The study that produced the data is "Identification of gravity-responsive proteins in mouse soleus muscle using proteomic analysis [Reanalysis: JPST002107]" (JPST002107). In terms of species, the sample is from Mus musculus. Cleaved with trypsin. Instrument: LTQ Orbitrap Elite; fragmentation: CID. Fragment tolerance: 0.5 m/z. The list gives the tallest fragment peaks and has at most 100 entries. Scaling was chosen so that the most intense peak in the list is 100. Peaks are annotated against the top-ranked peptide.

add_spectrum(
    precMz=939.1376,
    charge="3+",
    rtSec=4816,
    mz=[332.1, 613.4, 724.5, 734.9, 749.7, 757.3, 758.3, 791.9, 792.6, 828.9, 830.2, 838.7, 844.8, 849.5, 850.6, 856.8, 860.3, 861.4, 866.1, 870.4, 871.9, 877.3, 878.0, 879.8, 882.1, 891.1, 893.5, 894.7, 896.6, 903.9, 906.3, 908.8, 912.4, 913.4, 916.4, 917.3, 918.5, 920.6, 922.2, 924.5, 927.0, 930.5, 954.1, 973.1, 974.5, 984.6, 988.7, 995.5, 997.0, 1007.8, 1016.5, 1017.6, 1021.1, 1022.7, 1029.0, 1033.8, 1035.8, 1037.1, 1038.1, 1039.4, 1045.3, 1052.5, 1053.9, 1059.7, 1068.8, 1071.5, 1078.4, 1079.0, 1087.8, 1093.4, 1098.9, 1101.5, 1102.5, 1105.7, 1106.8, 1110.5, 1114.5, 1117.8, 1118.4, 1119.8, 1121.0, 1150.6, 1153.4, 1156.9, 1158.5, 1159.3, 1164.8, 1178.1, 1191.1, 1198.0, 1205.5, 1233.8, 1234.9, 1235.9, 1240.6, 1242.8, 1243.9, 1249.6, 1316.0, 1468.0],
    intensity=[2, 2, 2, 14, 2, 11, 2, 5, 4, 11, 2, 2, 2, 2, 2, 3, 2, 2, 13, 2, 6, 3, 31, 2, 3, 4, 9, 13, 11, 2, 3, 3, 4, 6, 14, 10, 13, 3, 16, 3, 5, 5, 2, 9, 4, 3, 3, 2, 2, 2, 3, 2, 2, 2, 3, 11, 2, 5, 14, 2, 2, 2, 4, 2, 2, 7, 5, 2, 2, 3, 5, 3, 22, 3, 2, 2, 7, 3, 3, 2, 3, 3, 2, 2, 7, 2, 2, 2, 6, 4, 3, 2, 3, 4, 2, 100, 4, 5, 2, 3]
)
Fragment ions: none
Top hit: none found
Precursor neutral mass: 2814.391 Da